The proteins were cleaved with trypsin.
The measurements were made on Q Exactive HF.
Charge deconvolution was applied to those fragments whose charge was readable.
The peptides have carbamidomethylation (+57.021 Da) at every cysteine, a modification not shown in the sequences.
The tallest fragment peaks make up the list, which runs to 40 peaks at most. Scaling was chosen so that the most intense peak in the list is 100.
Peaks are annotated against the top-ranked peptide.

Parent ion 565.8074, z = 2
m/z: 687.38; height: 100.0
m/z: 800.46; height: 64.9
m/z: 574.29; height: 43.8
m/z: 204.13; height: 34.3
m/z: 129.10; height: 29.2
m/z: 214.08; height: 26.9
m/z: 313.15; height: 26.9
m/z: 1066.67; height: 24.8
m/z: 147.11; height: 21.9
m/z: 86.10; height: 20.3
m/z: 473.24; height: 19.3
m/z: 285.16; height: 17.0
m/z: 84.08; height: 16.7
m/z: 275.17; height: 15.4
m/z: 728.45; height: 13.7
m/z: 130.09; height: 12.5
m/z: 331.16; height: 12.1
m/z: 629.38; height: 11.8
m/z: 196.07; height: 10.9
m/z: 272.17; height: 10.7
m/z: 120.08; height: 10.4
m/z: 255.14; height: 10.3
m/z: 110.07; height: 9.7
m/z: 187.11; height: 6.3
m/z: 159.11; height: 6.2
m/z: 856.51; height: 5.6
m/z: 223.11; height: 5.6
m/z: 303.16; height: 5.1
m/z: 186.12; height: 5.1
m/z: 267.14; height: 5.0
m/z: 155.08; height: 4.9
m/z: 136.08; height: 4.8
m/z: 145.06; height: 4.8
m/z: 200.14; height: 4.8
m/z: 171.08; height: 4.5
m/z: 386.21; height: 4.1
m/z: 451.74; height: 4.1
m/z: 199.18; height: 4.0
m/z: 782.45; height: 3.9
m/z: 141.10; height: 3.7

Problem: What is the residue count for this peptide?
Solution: It has 11 residues.

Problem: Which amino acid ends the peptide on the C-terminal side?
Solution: R, that is, arginine.

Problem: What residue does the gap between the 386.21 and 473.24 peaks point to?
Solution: They sit 87.03 apart, and that matches serine (S) (residue mass 87.03).

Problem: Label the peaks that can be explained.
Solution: 272.17 y2 | 386.21 y3 | 473.24 y4 | 574.29 y5 | 687.38 y6 | 800.46 y7 | 145.06 b2 | 331.16 b4 | 255.14 y2-NH3 | 782.45 y7-H2O | 214.08 b3-H2O | 313.15 b4-H2O | 303.16 a4 | 159.11 internal SV-CO | 187.11 internal SV | 86.10 imm. L/I

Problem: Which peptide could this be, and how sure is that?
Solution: GSSVILTSNPR, 0.90